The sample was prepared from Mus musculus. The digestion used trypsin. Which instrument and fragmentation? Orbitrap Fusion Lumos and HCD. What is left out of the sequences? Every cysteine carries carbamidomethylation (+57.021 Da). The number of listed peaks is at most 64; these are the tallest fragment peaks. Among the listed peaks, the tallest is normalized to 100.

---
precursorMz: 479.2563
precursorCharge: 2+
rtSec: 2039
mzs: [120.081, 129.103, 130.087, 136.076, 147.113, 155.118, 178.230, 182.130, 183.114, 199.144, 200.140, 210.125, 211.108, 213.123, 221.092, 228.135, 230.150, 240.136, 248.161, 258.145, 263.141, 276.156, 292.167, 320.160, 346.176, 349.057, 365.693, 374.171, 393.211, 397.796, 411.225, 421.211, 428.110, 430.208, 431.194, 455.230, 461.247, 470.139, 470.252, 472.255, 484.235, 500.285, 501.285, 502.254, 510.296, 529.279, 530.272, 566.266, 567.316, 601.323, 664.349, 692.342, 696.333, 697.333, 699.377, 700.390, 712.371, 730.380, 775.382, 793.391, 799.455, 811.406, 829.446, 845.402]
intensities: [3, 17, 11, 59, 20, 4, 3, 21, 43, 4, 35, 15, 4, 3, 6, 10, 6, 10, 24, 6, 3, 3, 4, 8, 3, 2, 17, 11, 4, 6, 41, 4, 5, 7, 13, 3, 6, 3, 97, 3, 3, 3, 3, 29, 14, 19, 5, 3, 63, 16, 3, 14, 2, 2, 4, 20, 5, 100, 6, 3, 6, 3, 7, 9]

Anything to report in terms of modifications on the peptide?
No modification to report.

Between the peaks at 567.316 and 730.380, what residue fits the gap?
The difference is 163.064, which corresponds to tyrosine (Y), residue mass 163.063.

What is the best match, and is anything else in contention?
QVYGVYTK 0.99

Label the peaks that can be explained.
[(129.103, "y1-H2O"), (130.087, "y1-NH3"), (136.076, "immonium Y"), (147.113, "y1"), (200.140, "a2"), (210.125, "b2-H2O"), (211.108, "b2-NH3"), (221.092, "internal-YG"), (228.135, "b2"), (230.150, "y2-H2O"), (248.161, "y2"), (263.141, "internal-VY"), (320.160, "internal-VYG"), (365.693, "y6 2+"), (374.171, "b3-NH3"), (393.211, "y3-H2O"), (411.225, "y3"), (421.211, "internal-GVYT"), (430.208, "b4-H2O"), (431.194, "b4-NH3"), (470.252, "parent-H2O 2+"), (510.296, "y4"), (529.279, "b5-H2O"), (567.316, "y5"), (692.342, "b6-H2O"), (712.371, "y6-H2O"), (730.380, "y6"), (793.391, "b7-H2O"), (811.406, "b7"), (829.446, "y7")]
Probable second peptide in the scan: ASVVVPEEK [z=2] - b3 258.145, y2 276.156, y4 502.254, y5 601.323, y6 700.390, y7 799.455